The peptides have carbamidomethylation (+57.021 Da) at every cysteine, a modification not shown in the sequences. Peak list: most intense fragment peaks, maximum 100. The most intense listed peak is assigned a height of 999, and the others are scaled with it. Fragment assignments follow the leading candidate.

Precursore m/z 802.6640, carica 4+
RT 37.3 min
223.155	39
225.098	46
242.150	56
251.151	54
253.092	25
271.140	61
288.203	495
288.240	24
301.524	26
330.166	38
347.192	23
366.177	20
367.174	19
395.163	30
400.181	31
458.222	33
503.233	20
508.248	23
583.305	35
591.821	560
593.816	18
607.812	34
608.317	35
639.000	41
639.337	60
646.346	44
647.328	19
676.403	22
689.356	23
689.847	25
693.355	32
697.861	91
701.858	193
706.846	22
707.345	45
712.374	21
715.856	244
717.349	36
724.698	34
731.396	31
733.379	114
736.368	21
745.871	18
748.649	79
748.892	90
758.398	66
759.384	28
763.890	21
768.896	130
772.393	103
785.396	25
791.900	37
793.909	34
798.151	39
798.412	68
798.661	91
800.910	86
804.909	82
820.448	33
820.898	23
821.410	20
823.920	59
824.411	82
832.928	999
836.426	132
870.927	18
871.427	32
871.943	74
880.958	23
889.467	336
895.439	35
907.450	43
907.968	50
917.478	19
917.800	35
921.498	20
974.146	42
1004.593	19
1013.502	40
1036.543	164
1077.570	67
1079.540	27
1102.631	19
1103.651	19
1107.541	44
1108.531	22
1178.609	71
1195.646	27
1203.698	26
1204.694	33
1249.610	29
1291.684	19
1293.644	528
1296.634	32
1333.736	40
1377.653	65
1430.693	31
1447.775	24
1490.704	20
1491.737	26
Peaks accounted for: 288.203 = y2 +IR; 731.396 = y7; 591.821 = y11^2+; 697.861 = y13^2+ +PD; 733.379 = y14^2+ +A; 768.896 = y15^2+ +A; 832.928 = y17^2+ +GA; 889.467 = y18^2+ +L; 639.000 = y19^3+ +H; 724.698 = y22^3+ +AAD; 917.478 = y27^3+; 330.166 = b3 +TDL; 458.222 = b4 +Q; 1036.543 = b9; 1178.609 = b11 +AA; 1293.644 = b12 +D; 647.328 = b12^2+; 1430.693 = b13 +H; 715.856 = b13^2+; 772.393 = b14^2+ +L; 800.910 = b15^2+ +G; 836.426 = b16^2+ +A; 871.943 = b17^2+ +A; 907.450 = b18^2+ +A; 1013.502 = b20^2+ +PD; 974.146 = b29^3+; 583.305 = y11-NH3^2+; 689.356 = y13-NH3^2+; 823.920 = y17-H2O^2+; 824.411 = y17-NH3^2+; 880.958 = y18-NH3^2+; 347.192 = b6-H2O^2+; 706.846 = b13-H2O^2+; 707.345 = b13-NH3^2+; 763.890 = b14-NH3^2+; 791.900 = b15-H2O^2+; 798.151 = precursor-H2O^4+; 798.412 = precursor-NH3^4+; 223.155 = internal-HL-CO; 225.098 = internal-DH-CO; 242.150 = internal-LQ; 251.151 = internal-HL; 253.092 = internal-DH; 271.140 = internal-GAAA; 366.177 = internal-DHL; 639.337 = y19^3+ M+1; 798.661 = precursor-NH3^4+ M+1
Sequence: TDLQPRPIDAADHLGAAAPDHTGRGSAVEIR
Probability: 0.99
Alternative assignments: none
PTMs: none; Formula: C135H219N45O46; Bonds covered: 14 of 30; Measured neutral mass: 3206.627 Da

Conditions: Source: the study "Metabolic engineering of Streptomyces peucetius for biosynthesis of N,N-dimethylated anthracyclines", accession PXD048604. Material from Streptomyces peucetius subsp. caesius was analysed. The protease here was trypsin. Mass spectrometer Q Exactive HF, fragmentation HCD.